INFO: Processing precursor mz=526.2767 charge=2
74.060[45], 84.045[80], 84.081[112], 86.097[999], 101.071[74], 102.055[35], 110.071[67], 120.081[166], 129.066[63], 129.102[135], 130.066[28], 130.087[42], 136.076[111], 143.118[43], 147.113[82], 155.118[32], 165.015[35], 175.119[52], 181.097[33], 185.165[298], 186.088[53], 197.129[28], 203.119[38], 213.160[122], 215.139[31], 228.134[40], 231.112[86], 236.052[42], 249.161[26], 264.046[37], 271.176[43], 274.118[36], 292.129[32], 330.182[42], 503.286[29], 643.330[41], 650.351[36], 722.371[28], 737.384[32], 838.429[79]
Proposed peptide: none found

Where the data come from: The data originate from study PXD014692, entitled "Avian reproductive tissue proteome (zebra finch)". The sample was prepared from Taeniopygia guttata. The sample: run type: fraction series; extract: RIPA buffer protein extract, SDS-PAGE in-gel tryptic digest. Proteins were cut into peptides with trypsin. The peptide ions were fragmented by HCD; the mass spectrometer was Q Exactive.